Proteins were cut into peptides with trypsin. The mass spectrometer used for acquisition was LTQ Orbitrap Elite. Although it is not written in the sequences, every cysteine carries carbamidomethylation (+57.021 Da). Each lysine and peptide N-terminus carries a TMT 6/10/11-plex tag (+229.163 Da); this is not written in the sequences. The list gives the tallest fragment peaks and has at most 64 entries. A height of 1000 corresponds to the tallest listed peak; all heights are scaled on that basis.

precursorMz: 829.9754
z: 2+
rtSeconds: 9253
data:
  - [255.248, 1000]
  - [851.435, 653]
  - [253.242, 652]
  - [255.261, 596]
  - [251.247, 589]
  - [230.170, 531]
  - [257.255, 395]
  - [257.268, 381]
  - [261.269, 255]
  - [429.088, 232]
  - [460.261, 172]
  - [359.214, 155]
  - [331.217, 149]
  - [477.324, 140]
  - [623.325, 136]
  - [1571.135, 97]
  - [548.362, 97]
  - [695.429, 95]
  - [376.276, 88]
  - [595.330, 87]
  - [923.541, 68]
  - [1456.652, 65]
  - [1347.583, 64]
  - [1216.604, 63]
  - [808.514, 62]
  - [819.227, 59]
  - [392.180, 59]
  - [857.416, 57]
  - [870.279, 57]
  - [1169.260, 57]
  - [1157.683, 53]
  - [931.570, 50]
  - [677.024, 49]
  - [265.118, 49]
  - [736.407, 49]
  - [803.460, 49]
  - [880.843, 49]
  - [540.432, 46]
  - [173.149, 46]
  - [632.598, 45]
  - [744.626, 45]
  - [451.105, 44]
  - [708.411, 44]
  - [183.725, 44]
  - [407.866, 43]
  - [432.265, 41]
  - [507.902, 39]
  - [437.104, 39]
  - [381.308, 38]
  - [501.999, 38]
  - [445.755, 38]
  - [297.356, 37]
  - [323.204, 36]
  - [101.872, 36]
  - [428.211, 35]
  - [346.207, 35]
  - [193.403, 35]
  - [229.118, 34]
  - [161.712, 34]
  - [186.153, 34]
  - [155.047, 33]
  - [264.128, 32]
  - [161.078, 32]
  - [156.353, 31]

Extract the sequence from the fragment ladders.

Precursor m/z = 829.9754, charge = 2+, neutral mass = 1657.936 Da.

y ladder, read from the C-terminal end, beginning with water plus a proton (19.018):
y1 376.276: +357.258 = K(+229.16)
y2 477.324: +101.048 = T
y3 548.362: +71.038 = A
y4 695.429: +147.067 = F
y5 808.514: +113.085 = L/I
y6 923.541: +115.027 = D
MH+ exceeds the last y ion by 735.40, corresponding to a stretch of undetermined residues

b series, read from the N-terminus, starting from a proton (1.007):
b1 359.214: +358.207 = E with the terminal +229.16
b2 460.261: +101.047 = T
b3 623.325: +163.064 = Y
b4 736.407: +113.082 = L/I
b5 851.435: +115.028 = D

The peptide that matches is ETYLDLFATK, with a calculated mass of 1657.933 Da. Note that the steps do not separate L from I.

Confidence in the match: 0.99
Fragment ions: 230.17 -> tag ion, 331.22 -> a1, 359.21 -> b1, 376.28 -> y1, 392.18 -> internal YLD, 432.27 -> a2, 460.26 -> b2, 477.32 -> y2, 548.36 -> y3, 595.33 -> a3, 623.33 -> b3, 695.43 -> y4, 708.41 -> a4, 736.41 -> b4, 808.51 -> y5, 851.44 -> b5, 923.54 -> y6